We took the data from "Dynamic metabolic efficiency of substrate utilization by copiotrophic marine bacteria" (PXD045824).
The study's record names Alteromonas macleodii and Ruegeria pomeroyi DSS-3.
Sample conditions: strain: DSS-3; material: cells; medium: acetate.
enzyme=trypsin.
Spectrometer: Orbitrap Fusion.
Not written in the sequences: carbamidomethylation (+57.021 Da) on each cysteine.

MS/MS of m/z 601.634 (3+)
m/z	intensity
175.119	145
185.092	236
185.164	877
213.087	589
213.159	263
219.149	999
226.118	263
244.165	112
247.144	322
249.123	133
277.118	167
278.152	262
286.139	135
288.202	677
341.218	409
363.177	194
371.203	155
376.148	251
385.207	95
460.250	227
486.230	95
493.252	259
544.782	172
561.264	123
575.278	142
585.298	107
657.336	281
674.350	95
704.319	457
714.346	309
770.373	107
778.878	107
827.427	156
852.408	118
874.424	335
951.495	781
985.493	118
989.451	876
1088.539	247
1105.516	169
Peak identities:
- 219.149: a2
- 951.495: y8
- 247.144: b2
- 657.336: y11++
- 278.152: y2
- 363.177: internal PQH
- 544.782: y9++
- 561.264: internal PYTQA
- 778.878: y13++
- 674.350: y6-NH3
Proposed peptides:
1. VFENPQHPYTQALMK 90%
Chemical formula: C82H123N21O23S; Calculated mass: 1801.8821 Da; Share of listed intensity explained: 29%; Bonds covered: 5 of 14; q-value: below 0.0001; From protein: Glutathione import ATP-binding protein GsiA (SPO2813, Q5LPN5); Residues: 539-553; Precursor neutral mass: 1801.880 Da; Order not shown by the fragments: V1-F2, E3-N4, P5-Q6, P8-L13, M14-K15
Probable co-eluting peptide: LVDGIEDGDLR, charge 2, m/z 601.31; its peaks: y1 175.119, b2 213.159, y2 288.202, b4 385.207, y4 460.250, y5 575.278, y6 704.319, y8 874.424, y9 989.451